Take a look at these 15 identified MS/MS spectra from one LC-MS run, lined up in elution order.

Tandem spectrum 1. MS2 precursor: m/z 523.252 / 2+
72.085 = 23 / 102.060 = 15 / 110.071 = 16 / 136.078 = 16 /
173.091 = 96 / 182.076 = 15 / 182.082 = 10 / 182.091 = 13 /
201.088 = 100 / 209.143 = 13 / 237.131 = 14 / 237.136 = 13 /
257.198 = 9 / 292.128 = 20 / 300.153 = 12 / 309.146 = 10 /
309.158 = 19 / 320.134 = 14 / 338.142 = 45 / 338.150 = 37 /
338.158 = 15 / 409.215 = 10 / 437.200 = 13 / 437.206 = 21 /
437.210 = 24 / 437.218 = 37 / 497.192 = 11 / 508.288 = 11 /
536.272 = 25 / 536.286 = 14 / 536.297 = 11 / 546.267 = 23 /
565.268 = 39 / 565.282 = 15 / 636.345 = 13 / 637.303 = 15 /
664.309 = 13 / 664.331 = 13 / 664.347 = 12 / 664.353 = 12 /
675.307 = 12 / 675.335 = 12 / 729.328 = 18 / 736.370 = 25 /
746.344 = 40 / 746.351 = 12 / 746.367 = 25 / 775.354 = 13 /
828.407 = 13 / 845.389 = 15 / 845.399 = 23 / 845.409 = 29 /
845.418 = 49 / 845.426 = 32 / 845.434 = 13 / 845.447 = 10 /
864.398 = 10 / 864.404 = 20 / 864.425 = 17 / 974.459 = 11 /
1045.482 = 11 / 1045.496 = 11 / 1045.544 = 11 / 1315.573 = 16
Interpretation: AEVAEHVQY
Certainty: near certain, 99%
Mods: none
Cleavages seen: 8 of 8
Neutral mass: 1044.489 Da
Peak assignments: y1 +Y at 182.082, y3 +VQ at 409.215, y4 +H at 546.267, y5 +E at 675.307, y5++ at 338.158, y6 +A at 746.344, y7 +V at 845.418, y8 +E at 974.459, b2 +AE at 201.088, b3 +V at 300.153, b6 +AEH at 637.303, b7 +V at 736.370, b8 +Q at 864.425, y2-H2O at 292.128, y6-NH3 at 729.328, a2 at 173.091, precursor at 1045.496, int AEH-H2O at 320.134, int AEH at 338.150, int VAEH at 437.218, immonium H at 110.071, immonium Y at 136.078

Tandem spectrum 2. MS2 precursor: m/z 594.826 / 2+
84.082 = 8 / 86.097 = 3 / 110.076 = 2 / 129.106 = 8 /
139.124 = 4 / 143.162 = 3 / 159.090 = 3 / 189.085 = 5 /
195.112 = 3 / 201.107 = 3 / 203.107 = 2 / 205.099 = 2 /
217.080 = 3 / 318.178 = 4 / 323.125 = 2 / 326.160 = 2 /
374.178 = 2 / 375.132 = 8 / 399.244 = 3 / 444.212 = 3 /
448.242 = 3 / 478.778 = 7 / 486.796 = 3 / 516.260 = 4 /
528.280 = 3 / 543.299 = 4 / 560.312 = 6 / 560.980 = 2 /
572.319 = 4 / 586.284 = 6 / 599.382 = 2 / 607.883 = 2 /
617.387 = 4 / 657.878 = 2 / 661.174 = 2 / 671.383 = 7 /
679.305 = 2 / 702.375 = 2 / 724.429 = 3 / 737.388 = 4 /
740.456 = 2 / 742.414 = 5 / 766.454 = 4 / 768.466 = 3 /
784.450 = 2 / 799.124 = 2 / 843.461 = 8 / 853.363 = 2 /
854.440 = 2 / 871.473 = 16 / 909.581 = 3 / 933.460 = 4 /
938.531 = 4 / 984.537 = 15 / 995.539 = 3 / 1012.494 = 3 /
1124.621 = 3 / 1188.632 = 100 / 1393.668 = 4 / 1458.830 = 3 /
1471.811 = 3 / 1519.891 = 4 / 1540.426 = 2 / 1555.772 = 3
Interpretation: SEARVKAELW
Certainty: near certain, 99%
Mods: none
Cleavages seen: 7 of 9
Neutral mass: 1187.637 Da
Peak assignments: y1 +W at 205.099, y2 +L at 318.178, b2 +SE at 217.080, b4 +AR at 444.212, b5 +V at 543.299, b6 +K at 671.383, b7 +A at 742.414, b8 +E at 871.473, b9 +L at 984.537, b8-NH3 at 854.440, a2 at 189.085, a8 at 843.461, precursor at 1188.632, immonium L/I at 86.097, immonium W at 159.090

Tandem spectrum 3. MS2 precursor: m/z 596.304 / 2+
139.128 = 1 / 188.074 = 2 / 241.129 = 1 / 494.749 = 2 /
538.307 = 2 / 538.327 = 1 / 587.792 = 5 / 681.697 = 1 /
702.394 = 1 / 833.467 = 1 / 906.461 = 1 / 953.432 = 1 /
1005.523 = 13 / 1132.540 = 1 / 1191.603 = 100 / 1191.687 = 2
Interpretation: REIRFNNGW
Certainty: very likely, 90%
Mods: none
Cleavages seen: 2 of 8
Neutral mass: 1190.593 Da
Peak assignments: y7 at 906.461, b5 at 702.394, b4-NH3 at 538.307, precursor-NH3++ at 587.792, precursor at 1191.603

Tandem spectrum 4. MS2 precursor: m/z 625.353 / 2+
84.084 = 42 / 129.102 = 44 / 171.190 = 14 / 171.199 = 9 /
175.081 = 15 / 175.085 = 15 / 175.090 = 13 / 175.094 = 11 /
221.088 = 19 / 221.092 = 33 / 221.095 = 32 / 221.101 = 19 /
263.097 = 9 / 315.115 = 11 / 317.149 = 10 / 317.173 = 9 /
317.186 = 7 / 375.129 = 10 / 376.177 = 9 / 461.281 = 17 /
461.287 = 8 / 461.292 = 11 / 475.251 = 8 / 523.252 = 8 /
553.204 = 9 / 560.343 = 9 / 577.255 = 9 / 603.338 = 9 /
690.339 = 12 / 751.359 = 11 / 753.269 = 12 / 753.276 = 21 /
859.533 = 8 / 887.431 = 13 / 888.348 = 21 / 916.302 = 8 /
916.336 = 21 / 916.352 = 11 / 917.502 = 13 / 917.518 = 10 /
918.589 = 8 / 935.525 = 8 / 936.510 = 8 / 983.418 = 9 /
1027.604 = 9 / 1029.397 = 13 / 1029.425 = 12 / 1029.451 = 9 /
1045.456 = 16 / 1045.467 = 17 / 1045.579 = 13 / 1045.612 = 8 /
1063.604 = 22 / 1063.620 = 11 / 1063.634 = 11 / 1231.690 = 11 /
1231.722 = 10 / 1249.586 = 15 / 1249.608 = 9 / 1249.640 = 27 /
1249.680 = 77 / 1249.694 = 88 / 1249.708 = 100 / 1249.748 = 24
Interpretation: GEKFDIVKKW
Certainty: very likely, 90%
Mods: none
Cleavages seen: 7 of 9
Neutral mass: 1248.691 Da
Peak assignments: y3 +KKW at 461.287, y4 +V at 560.343, y7 +FDI at 935.525, y8 +K at 1063.634, b5 at 577.255, b6 +I at 690.339, b8 +VK at 917.502, b9 +K at 1045.612, y7-H2O at 917.518, b9-H2O at 1027.604, precursor at 1249.680

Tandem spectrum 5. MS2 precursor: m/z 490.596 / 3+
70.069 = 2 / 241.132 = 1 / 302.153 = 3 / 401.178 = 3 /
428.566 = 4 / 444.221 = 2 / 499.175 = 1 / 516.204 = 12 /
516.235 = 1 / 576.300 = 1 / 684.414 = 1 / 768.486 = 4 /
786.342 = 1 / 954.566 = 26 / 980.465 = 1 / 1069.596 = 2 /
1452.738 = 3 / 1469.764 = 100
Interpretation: REDDNRILRPW
Certainty: very likely, 90%
Mods: none
Cleavages seen: 4 of 10
Neutral mass: 1468.766 Da
Peak assignments: y2 +PW at 302.153, y5 +ILR at 684.414, y7 +NR at 954.566, y8 +D at 1069.596, b3 +RED at 401.178, b4 +D at 516.204, b6 +NR at 786.342, b4-NH3 at 499.175, b9-NH3++ at 576.300, precursor at 1469.764

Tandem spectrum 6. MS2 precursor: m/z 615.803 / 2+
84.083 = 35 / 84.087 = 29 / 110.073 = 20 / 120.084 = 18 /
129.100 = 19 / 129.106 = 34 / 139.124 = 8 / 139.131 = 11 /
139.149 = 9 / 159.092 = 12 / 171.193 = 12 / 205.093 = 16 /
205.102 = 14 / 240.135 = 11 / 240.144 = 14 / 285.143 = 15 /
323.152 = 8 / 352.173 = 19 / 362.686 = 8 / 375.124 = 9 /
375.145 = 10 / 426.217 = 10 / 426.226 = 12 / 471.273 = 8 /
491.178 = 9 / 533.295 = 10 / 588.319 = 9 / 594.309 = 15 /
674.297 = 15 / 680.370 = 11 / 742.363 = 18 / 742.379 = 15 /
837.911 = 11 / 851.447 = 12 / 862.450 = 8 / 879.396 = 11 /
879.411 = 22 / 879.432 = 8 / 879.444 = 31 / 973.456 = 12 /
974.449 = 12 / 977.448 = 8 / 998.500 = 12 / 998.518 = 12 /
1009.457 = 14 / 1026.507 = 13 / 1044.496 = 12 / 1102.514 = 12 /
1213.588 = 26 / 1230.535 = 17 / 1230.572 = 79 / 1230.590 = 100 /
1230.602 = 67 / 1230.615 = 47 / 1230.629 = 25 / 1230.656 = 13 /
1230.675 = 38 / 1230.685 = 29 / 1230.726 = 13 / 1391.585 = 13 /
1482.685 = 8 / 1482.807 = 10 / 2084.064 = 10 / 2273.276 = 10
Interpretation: KELGEGQHFW
Certainty: very likely, 90%
Mods: none
Cleavages seen: 6 of 9
Neutral mass: 1229.591 Da
Peak assignments: y5 at 674.297, y8 +LGE at 973.456, y9 +E at 1102.514, b7 at 742.379, b8 +H at 879.432, b9 +F at 1026.507, b2-H2O at 240.135, b7-H2O++ at 362.686, b9-NH3 at 1009.457, a8 at 851.447, precursor at 1230.602, immonium H at 110.073, immonium W at 159.092

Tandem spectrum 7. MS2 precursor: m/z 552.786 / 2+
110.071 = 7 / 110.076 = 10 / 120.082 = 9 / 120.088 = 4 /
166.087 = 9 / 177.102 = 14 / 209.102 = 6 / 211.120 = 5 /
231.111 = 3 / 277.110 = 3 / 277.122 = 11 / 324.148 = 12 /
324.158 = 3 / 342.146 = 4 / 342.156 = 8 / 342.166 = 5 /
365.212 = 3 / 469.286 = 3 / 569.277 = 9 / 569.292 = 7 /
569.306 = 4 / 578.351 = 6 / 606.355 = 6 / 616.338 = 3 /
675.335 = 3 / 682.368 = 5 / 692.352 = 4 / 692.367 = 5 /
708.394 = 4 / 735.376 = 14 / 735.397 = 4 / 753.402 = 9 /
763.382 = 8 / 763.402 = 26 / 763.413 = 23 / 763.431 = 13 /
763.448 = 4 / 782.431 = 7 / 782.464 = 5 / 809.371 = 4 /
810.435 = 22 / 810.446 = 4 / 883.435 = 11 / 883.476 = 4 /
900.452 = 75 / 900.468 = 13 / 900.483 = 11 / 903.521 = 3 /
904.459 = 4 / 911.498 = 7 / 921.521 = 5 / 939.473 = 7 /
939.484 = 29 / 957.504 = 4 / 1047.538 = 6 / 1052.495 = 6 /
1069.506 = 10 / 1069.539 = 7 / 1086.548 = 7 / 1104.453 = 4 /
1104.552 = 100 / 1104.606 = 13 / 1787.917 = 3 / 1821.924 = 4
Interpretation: GFHARLQEF
Certainty: near certain, 99%
Mods: none
Cleavages seen: 8 of 8
Neutral mass: 1103.557 Da
Peak assignments: y1 +F at 166.087, y5 at 692.367, y6 +A at 763.413, y7 +H at 900.468, y8 +F at 1047.538, b3 +GFH at 342.156, b5 +AR at 569.292, b6 +L at 682.368, b7 +Q at 810.435, b8 +E at 939.484, y2-H2O at 277.122, y5-NH3 at 675.335, y7-NH3 at 883.435, b3-H2O at 324.148, a2 at 177.102, precursor at 1104.552, int ARLQ at 469.286, immonium H at 110.071, immonium F at 120.082

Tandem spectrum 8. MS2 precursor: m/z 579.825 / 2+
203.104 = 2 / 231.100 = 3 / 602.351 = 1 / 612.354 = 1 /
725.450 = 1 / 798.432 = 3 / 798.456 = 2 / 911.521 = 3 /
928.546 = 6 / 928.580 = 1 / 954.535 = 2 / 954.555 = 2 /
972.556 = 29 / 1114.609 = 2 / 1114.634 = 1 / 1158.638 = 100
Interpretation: TELGRAGIRW
Certainty: very likely, 90%
Mods: none
Cleavages seen: 4 of 9
Neutral mass: 1157.635 Da
Peak assignments: y5 at 602.351, y8 +LGR at 928.546, b2 +TE at 231.100, b8 at 798.456, b9 +R at 954.555, y7-NH3 at 798.432, y8-NH3 at 911.521, a2 at 203.104

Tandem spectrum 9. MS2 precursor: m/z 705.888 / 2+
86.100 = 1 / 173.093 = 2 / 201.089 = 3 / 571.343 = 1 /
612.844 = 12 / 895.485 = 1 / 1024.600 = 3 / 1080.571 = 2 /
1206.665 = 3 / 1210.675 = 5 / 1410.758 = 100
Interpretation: AELGQGRQPLRW
Certainty: very likely, 90%
Mods: none
Cleavages seen: 3 of 11
Neutral mass: 1409.761 Da
Peak assignments: y4 at 571.343, y10 at 1210.675, b2 +AE at 201.089, b11 at 1206.665, y7-NH3 at 895.485, y9-NH3 at 1080.571, a2 at 173.093, precursor at 1410.758

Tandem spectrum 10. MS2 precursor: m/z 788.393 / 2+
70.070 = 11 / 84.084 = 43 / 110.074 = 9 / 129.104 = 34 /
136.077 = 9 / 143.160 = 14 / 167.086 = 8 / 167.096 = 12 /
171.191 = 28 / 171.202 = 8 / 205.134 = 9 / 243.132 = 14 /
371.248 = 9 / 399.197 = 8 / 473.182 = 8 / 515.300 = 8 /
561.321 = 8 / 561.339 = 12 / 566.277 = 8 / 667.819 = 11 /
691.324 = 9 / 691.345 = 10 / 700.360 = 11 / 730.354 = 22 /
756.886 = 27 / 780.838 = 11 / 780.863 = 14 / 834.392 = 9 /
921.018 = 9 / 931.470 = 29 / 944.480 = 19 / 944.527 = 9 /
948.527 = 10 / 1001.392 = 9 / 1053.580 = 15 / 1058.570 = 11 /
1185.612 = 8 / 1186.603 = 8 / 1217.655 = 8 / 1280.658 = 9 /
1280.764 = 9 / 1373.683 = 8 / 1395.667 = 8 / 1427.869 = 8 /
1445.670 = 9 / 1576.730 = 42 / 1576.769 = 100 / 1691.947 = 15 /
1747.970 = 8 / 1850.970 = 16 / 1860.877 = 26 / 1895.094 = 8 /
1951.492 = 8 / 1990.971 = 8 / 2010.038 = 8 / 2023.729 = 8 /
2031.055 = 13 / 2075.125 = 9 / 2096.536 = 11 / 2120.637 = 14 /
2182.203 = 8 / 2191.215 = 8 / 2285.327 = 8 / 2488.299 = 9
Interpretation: IEM(+15.99)ELSKYLRDY
Certainty: very likely, 90%
Mods: oxidation on M3
Cleavages seen: 3 of 11
Neutral mass: 1574.771 Da
Peak assignments: y7 at 944.480, y9 +EL at 1186.603, b2 +IE at 243.132, y11-NH3 at 1445.670, immonium Y at 136.077

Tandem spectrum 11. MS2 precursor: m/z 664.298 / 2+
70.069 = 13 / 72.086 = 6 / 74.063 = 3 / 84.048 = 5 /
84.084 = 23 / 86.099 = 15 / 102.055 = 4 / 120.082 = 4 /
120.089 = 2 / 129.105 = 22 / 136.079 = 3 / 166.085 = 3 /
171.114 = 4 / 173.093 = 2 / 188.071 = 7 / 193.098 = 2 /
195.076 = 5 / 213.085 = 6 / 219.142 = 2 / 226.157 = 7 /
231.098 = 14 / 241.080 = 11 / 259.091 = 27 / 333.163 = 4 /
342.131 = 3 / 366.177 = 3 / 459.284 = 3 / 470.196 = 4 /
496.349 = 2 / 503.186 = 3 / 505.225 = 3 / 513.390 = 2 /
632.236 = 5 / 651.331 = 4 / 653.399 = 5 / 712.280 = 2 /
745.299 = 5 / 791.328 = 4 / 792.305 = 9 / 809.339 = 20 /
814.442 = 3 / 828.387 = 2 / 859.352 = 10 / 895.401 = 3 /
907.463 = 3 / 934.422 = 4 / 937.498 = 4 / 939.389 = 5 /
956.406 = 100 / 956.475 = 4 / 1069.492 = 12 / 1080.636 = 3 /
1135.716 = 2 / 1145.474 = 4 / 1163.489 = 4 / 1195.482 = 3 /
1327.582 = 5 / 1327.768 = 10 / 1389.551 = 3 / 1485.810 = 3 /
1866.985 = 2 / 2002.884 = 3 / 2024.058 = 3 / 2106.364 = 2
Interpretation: EEIFNPDIGM(+15.99)F
Certainty: very likely, 90%
Mods: oxidation on M10
Cleavages seen: 4 of 10
Neutral mass: 1326.581 Da
Peak assignments: y1 +F at 166.085, y7 at 809.339, y8 +F at 956.406, y9 +I at 1069.492, b2 +EE at 259.091, y7-H2O at 791.328, y7-NH3 at 792.305, y8-NH3 at 939.389, b2-H2O at 241.080, b10-NH3 at 1145.474, a1 at 102.055, a2 at 231.098, precursor at 1327.582, int PD at 213.085, immonium F at 120.082

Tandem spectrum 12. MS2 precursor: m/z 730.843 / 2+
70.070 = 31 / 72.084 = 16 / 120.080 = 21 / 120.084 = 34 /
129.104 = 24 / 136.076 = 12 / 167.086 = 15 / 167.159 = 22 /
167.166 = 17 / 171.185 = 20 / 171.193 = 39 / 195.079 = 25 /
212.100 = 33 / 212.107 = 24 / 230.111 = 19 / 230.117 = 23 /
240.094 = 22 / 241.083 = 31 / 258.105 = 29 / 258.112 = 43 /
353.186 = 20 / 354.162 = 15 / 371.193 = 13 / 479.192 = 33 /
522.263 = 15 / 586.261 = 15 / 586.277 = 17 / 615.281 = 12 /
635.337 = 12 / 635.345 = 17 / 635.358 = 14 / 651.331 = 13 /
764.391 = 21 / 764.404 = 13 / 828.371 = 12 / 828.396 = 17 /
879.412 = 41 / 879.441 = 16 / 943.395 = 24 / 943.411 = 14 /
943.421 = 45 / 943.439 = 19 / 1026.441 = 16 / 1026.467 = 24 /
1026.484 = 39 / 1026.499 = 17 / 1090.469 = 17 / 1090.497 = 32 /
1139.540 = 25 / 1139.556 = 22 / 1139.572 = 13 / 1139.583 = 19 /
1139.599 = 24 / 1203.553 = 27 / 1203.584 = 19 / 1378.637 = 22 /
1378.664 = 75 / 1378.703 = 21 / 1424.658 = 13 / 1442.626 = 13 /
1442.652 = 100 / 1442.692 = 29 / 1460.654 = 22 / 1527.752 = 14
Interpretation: QELFDEIRM(+15.99)TY
Certainty: near certain, 99%
Mods: oxidation on M9
Cleavages seen: 5 of 10
Neutral mass: 1459.671 Da
Peak assignments: y4 at 586.261, y6 +EI at 828.396, y7 +D at 943.421, y8 +F at 1090.497, y9 +L at 1203.584, b2 +QE at 258.105, b3 +L at 371.193, y6-CH4SO at 764.391, y9-CH4SO at 1139.572, b2-H2O at 240.094, b2-NH3 at 241.083, b3-H2O at 353.186, b3-NH3 at 354.162, b5-H2O at 615.281, a2 at 230.111, immonium F at 120.080, immonium Y at 136.076

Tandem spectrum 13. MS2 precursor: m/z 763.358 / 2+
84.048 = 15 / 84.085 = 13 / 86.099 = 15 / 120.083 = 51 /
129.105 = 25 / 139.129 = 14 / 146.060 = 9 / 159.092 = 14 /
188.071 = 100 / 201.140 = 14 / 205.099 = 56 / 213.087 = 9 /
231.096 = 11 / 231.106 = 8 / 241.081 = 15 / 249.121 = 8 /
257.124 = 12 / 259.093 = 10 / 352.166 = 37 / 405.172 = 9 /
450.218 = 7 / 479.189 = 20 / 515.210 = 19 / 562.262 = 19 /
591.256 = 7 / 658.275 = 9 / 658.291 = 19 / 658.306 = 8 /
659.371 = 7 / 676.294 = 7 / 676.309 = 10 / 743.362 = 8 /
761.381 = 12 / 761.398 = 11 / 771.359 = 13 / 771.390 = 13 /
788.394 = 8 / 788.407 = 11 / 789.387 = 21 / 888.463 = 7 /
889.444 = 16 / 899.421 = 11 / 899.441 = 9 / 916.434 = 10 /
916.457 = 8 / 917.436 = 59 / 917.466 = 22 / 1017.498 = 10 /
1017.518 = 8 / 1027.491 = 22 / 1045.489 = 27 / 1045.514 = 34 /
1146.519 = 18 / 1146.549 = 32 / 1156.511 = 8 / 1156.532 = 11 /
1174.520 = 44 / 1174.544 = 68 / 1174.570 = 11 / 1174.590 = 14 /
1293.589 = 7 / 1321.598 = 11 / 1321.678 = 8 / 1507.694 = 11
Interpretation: EEFRNLQQEFW
Certainty: near certain, 99%
Mods: none
Cleavages seen: 8 of 10
Neutral mass: 1524.701 Da
Peak assignments: y1 +W at 205.099, y2 +F at 352.166, b2 +EE at 259.093, b4 +FR at 562.262, b5 +N at 676.309, b6 +L at 789.387, b7 +Q at 917.436, b8 +Q at 1045.514, b9 +E at 1174.544, b10 +F at 1321.598, y4-H2O at 591.256, b2-H2O at 241.081, b5-H2O at 658.291, b6-H2O at 771.390, b7-H2O at 899.441, b7-H2O++ at 450.218, b8-H2O at 1027.491, b9-H2O at 1156.532, a2 at 231.096, a6 at 761.398, a8 at 1017.518, a9 at 1146.549, int QQ at 257.124, immonium L/I at 86.099, immonium F at 120.083, immonium W at 159.092

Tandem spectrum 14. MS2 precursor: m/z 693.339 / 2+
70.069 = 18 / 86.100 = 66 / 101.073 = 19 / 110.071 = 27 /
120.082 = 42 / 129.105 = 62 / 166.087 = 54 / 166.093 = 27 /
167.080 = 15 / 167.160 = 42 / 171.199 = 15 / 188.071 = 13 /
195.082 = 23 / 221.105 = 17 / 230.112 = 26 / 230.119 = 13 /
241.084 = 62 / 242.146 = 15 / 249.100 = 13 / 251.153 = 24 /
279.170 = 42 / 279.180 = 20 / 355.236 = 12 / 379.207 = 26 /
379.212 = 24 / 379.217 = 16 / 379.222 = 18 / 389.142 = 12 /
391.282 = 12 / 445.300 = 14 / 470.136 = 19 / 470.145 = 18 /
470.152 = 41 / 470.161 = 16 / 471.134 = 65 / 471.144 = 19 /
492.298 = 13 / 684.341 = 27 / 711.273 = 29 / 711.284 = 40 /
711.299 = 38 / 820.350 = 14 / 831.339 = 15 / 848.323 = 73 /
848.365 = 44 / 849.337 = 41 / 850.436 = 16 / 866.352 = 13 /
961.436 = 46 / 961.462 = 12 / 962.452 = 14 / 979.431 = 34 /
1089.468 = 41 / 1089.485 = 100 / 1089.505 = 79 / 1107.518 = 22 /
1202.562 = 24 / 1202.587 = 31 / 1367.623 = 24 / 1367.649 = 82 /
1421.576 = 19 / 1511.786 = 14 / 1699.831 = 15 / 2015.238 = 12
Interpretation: QEDDLQHLQLF
Certainty: very likely, 90%
Mods: none
Cleavages seen: 4 of 10
Neutral mass: 1384.663 Da
Peak assignments: y1 +F at 166.087, y2 +L at 279.170, b7 at 866.352, b8 +L at 979.431, b9 +Q at 1107.518, b2-NH3 at 241.084, b4-H2O at 470.152, b4-NH3 at 471.134, b6-H2O at 711.299, b7-H2O at 848.365, b7-NH3 at 849.337, b8-H2O at 961.436, b9-H2O at 1089.505, b10-H2O at 1202.587, a2 at 230.112, precursor-H2O++ at 684.341, int LQL at 355.236, int LQH at 379.207, immonium H at 110.071, immonium F at 120.082

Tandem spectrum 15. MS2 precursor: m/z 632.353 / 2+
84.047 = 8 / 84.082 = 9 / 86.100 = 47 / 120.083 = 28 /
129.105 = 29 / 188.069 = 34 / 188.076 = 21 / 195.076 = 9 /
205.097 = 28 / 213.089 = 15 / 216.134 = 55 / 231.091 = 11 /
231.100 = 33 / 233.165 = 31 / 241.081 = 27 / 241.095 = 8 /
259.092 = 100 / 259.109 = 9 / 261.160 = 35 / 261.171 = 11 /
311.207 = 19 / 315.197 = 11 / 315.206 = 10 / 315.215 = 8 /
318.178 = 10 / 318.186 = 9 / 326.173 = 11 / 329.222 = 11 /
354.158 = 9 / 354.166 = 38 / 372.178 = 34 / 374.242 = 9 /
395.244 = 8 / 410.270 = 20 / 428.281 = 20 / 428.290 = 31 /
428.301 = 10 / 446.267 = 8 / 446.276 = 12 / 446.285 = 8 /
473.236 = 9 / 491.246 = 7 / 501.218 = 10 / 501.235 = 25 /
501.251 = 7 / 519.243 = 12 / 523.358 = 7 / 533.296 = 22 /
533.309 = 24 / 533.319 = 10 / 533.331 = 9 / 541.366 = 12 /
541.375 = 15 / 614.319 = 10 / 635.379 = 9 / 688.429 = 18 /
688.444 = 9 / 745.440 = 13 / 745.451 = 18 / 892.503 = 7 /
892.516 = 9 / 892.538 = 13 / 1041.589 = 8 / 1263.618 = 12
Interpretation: EELFIVSKLW
Certainty: near certain, 99%
Mods: none
Cleavages seen: 7 of 9
Neutral mass: 1262.691 Da
Peak assignments: y1 +W at 205.097, y2 +L at 318.178, y3 +K at 446.276, y4 +S at 533.309, y6 +IV at 745.451, y7 +F at 892.538, b2 +EE at 259.092, b3 +L at 372.178, b4 +F at 519.243, b2-H2O at 241.081, b3-H2O at 354.166, b4-H2O at 501.235, b5-H2O at 614.319, b9-H2O at 1041.589, a2 at 231.100, a4 at 491.246, int LFI at 374.242, immonium K-NH3 at 84.082, immonium F at 120.083

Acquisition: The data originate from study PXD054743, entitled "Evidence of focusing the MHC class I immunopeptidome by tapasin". The sample comes from Homo sapiens. The study asks whether the peptide-editing chaperone tapasin focuses the MHC class I peptide repertoire toward high-affinity ligands. MHC class I peptides were eluted from 721.220 cells engineered to express tapasin and one of three closely related allomorphs: HLA-B*44:02 (tapasin dependent), HLA-B*44:05 (tapasin independent) or HLA-B*44:05 W147A (tapasin dependent). The peptides of each line were fractionated into pools and analysed by mass spectrometry. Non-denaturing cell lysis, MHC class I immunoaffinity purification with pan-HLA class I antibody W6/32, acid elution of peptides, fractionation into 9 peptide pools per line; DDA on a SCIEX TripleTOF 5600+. Sample details: strain: LCL 721.220; material: B-lymphoblast cell line; genotype: HLA-B*44:02 with tapasin; extract: MHC class I immunoaffinity purified peptides, acid eluted; fraction: 8. No protease was used to prepare these peptides. MS/MS acquired on TripleTOF 5600.